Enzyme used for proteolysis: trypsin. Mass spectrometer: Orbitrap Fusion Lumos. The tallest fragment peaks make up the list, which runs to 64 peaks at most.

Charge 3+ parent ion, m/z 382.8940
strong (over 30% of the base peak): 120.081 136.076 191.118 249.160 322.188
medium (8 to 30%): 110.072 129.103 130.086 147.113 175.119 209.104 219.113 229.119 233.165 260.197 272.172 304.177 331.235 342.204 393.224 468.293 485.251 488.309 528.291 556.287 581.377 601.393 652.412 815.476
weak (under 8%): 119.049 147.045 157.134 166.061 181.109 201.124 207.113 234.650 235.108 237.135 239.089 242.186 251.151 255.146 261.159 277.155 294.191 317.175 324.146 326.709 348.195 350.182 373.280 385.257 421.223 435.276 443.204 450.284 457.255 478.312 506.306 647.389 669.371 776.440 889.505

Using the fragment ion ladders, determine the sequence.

The precursor ion (m/z 382.8940, charge 3+) has a neutral mass of 1145.660 Da.

y ladder, read from the C-terminal end, beginning with water plus a proton (19.018):
y1 147.113: +128.095 = K
y2 260.197: +113.084 = L/I
y3 331.235: +71.038 = A
y4 468.293: +137.058 = H
y5 581.377: +113.084 = L/I
y6 652.412: +71.035 = A
y7 815.476: +163.064 = Y
From the final y ion to the whole peptide (MH+): 331.19 = an unresolved gap

So far the sequence reads <331.19>YALHALK, with masses in place of the unread parts. Read L as L or I.

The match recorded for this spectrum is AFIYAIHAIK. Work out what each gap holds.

AFI weighs 331.190, for the gap of 331.19.
Its calculated mass is 1145.660 Da, and the precursor gives 1145.660.

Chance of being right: 99%
Fragment ions: Imm-H 110.072 | Imm-F 120.081 | y1-H2O 129.103 | y1-NH3 130.086 | Imm-Y 136.076 | y1 147.113 | int. HA-CO 181.109 | a2 191.118 | int. YA-CO 207.113 | int. HA 209.104 | b2 219.113 | int. FI-CO 233.165 | y4^2+ 234.650 | int. YA 235.108 | y2-H2O 242.186 | int. IY-CO 249.160 | int. IH 251.151 | y2 260.197 | int. FI 261.159 | int. IY 277.155 | int. AIH 322.188 | y6^2+ 326.709 | y3 331.235 | int. AIHA 393.224 | y4-H2O 450.284 | y4 468.293 | int. YAIH 485.251 | y5 581.377 | y6 652.412 | y7 815.476